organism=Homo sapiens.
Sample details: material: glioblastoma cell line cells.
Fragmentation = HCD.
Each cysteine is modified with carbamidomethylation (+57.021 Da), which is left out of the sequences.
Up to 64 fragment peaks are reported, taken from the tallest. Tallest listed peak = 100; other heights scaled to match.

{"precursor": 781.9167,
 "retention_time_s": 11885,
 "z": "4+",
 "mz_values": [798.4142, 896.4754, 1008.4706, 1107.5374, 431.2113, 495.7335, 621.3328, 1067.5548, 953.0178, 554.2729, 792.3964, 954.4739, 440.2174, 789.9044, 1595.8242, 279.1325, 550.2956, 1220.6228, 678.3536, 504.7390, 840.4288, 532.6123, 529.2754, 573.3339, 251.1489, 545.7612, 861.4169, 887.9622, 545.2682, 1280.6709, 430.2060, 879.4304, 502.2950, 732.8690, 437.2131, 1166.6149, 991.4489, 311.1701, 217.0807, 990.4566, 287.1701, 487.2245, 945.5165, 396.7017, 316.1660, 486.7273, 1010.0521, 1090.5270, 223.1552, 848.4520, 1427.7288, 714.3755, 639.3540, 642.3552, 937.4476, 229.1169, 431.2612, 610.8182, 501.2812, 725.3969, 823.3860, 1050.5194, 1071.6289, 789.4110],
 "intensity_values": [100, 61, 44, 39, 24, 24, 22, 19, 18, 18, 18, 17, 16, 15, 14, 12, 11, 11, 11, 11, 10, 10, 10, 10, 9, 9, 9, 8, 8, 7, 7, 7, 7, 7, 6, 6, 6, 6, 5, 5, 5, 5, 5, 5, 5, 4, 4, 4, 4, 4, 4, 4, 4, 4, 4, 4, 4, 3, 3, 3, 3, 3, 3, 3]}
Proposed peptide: HIADLAGNSEVILPVPAFNVINGGSHAGNKL
Est. probability: 0.99
Molecular formula: C139H222N40O42
Mass error: -2.8 ppm
Share of listed intensity explained: 90%
Bond coverage: 21 of 30
Protein's organism: Homo sapiens
Order not shown by the fragments: H1-I2, A3-D4, P14-V15, P16-A17, G23-S25, G28-L31
Matched peaks: int. SE = 217.0807; a2 = 223.1552; int. DL = 229.1169; b2 = 251.1489; b6++ = 311.1701; int. PAF = 316.1660; b8++ = 396.7017; int. PAFN = 430.2060; b9-H2O++ = 431.2113; y4 = 431.2612; b4 = 437.2131; b9++ = 440.2174; b10-H2O++ = 495.7335; y5 = 502.2950; b10++ = 504.7390; int. PAFNV = 529.2754; y16+++ = 532.6123; b11-H2O++ = 545.2682; b11-NH3++ = 545.7612; b5 = 550.2956; b11++ = 554.2729; b12++ = 610.8182; b6 = 621.3328; y6 = 639.3540; int. PAFNVI = 642.3552; b7 = 678.3536; y14++ = 714.3755; y16-H2O++ = 789.4110; y16-NH3++ = 789.9044; b8 = 792.3964; y16++ = 798.4142; y9 = 840.4288; b9-H2O = 861.4169; b9 = 879.4304; y18-NH3++ = 887.9622; y18++ = 896.4754; y10-NH3 = 937.4476; y19++ = 953.0178; y10 = 954.4739; b10-H2O = 990.4566; b10-NH3 = 991.4489; b10 = 1008.4706; y11-NH3 = 1050.5194; y11 = 1067.5548; b11 = 1107.5374; y12 = 1166.6149; b12 = 1220.6228; y13 = 1280.6709; y14 = 1427.7288; y16 = 1595.8242